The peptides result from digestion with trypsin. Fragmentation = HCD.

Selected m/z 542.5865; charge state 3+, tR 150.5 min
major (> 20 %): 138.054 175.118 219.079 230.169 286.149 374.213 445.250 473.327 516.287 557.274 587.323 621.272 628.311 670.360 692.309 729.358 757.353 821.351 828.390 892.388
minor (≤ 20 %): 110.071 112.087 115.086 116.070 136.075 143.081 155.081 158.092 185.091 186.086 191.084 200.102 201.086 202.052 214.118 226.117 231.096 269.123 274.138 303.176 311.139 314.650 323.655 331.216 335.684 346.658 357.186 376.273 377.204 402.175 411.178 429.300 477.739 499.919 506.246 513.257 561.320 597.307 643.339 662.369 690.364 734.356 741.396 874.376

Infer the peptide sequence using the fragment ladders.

Converting the precursor at m/z 542.5865 (3+) to neutral mass gives 1624.738 Da.

y fragments, read from the C-terminus, starting with one water and one proton (19.018):
y1 175.118: +156.100 = R
y2 303.176: +128.058 = Q
y3 374.213: +71.037 = A
y4 445.250: +71.037 = A
y5 516.287: +71.037 = A
y6 587.323: +71.036 = A
y7 734.356: +147.033 = M(+15.99)
End of the y ladder to MH+: 891.39 = an unread stretch

b ions read from the N-terminal end; the starting point is a proton (1.007):
b1 377.204: +376.197 = M(+15.99) with the terminal +229.16
b2 506.246: +129.042 = E
b3 621.272: +115.026 = D
b4 692.309: +71.037 = A
b5 821.351: +129.042 = E
b6 892.388: +71.037 = A

The peptide (+229.16)-M(+15.99)EDAEAM(+15.99)AAAAQR is the match, with a theoretical mass of 1624.739 Da.

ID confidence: 0.99
Peaks accounted for: imm R-NH3 = 112.087 | internal AA-CO = 115.086 | internal AA = 143.081 | y1-NH3 = 158.092 | y1 = 175.118 | internal AM(+15.99)-CO = 191.084 | internal AQ = 200.102 | internal AE = 201.086 | internal AAA = 214.118 | internal AM(+15.99) = 219.079 | cleaved tag = 230.169 | y2-NH3 = 286.149 | y2 = 303.176 | y3-NH3 = 357.186 | y3 = 374.213 | b1 = 377.204 | y4 = 445.250 | b2 = 506.246 | y5 = 516.287 | b3-CH4SO = 557.274 | y6 = 587.323 | b3 = 621.272 | b4-CH4SO = 628.311 | y7-CH4SO = 670.360 | b4 = 692.309 | y7 = 734.356 | y8-CH4SO = 741.396 | b5-CH4SO = 757.353 | b5 = 821.351 | b6-CH4SO = 828.390 | b6-H2O = 874.376 | b6 = 892.388